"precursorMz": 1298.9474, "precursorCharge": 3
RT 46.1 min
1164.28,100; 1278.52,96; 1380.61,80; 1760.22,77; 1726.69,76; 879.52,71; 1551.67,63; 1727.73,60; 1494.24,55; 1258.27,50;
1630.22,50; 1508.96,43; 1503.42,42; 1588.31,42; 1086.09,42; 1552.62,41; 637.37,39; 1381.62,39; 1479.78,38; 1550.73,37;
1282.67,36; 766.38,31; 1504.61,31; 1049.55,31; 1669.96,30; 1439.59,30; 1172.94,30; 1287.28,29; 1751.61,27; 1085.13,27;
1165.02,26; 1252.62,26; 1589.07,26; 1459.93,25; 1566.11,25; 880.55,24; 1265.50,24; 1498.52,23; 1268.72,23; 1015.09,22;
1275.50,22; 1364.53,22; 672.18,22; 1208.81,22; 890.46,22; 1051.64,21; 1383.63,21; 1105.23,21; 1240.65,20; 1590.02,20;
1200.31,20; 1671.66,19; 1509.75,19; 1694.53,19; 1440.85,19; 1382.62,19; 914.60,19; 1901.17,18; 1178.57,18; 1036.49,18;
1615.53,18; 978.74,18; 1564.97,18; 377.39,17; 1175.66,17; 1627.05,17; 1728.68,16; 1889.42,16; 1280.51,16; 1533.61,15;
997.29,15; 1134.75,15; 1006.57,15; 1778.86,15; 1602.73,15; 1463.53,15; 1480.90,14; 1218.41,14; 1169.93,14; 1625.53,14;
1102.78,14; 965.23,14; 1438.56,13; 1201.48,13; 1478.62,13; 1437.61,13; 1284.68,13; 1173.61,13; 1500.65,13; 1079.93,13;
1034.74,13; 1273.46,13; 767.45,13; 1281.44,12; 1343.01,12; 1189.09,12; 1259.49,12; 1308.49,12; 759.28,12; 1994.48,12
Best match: SVQELYGIENFTDMVC(cam)DETIAVDSEAVLEFLTEK (0.99)
Modified residues: carbamidomethylation on C16
Molecular formula: C170H264N38O62S2
Calculated monoisotopic mass: 3893.8115 Da
Bonds covered: 18 of 33
Fragment matches:
- 637.37: y5
- 759.28: b7-18
- 766.38: y6
- 767.45: y6 iso1
- 879.52: y7
- 880.55: y7 iso1
- 890.46: b8
- 1049.55: y9
- 1085.13: y19^2
- 1134.75: y20^2
- 1164.28: b20-18^2
- 1172.94: b20^2
- 1178.57: y10
- 1200.31: y21^2
- 1208.81: b21^2
- 1252.62: a11
- 1258.27: b22^2
- 1265.50: y11
- 1280.51: b11
- 1281.44: b11 iso1
- 1380.61: y12
- 1438.56: y25^2
- 1478.62: b13-18
- 1479.78: y13
- 1480.90: y13 iso1
- 1503.42: y26^2
- 1508.96: b27^2
- 1550.73: y14
- 1588.31: y28^2
- 1630.22: b29^2
- 1669.96: y29^2
- 1726.69: b15 or y30^2
- 1760.22: b31^2

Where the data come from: The sample was taken from Eubacterium limosum. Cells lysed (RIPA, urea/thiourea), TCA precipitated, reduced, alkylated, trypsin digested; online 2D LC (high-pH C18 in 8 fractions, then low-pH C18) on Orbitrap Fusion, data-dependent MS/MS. Sample conditions: strain: ATCC 8486; genome: CP019962.1; material: cells; treatment: gamma-butyrobetaine as growth substrate; dose: 50 mM; medium: defined anaerobic low salt medium. Proteins were proteolysed with trypsin. Acquired on Orbitrap Fusion. Low-resolution MS/MS; allow 0.5 m/z on fragment masses.